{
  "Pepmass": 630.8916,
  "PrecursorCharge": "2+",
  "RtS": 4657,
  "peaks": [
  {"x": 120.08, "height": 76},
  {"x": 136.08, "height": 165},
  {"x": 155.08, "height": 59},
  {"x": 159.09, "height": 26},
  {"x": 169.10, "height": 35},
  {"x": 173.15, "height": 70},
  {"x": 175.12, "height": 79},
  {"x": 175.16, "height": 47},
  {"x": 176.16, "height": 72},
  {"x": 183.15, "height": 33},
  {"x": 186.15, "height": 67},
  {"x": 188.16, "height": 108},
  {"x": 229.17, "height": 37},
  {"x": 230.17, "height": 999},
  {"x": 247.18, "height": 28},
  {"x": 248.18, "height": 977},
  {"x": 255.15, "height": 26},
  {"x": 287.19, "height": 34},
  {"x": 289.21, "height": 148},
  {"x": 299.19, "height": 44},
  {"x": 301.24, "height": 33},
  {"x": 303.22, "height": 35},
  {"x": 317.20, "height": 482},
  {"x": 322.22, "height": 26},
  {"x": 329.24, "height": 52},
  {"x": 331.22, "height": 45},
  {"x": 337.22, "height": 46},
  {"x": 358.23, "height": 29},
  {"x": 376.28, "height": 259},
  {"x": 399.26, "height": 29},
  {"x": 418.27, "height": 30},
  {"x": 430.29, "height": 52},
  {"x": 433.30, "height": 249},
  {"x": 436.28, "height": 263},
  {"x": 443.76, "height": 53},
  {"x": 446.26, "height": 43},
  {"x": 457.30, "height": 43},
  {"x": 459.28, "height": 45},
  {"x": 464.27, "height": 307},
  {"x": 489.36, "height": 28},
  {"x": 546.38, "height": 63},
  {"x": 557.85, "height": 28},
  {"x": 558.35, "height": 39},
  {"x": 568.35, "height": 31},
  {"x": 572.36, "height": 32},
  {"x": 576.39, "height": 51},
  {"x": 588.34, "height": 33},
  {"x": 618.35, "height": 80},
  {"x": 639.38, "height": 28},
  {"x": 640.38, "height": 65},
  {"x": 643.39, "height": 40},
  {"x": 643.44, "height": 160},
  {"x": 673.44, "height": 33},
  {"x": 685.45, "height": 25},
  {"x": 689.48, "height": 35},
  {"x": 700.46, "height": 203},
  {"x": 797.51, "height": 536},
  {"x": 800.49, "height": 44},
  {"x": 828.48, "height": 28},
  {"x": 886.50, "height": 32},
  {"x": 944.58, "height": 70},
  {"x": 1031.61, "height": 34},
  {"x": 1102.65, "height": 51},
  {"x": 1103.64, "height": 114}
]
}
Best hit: [TMT6plex]-SFPGPLGK[TMT6plex] (confident)
PTMs: a TMT 6/10/11-plex tag on the N-terminus and a TMT 6/10/11-plex tag on K8
Calculated monoisotopic mass: 1259.7644 Da
Precursor error: +3.4 ppm
Matched intensity: 58%
Bond coverage: 7 of 7
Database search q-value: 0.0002
Protein match: Protein transport protein Sec16A (Sec16a, E9QAT4)
Residues: 1511-1518
Taxon: Mus musculus
Order not fixed by the main ion series: none
Fragment assignments: y1 = 376.28, y2 = 433.30, y3 = 546.38, y4 = 643.44, y4++ = 322.22, y5 = 700.46, y6 = 797.51, y6++ = 399.26, y7 = 944.58, b1 = 317.20, b2 = 464.27, b4 = 618.35, b6 = 828.48, b2-H2O = 446.26, a1 = 289.21, a2 = 436.28, a6 = 800.49, internal-PG = 155.08, immonium F = 120.08, whole tag = 230.17

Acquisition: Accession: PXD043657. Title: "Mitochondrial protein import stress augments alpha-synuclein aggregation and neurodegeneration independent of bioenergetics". Sample origin: Mus musculus. Conditions of this sample: material: spinal cord, Triton X-100 insoluble fraction; extract: 0.5% Triton X-100 insoluble fraction. Enzyme: trypsin. The measurements were made on Orbitrap Fusion Lumos.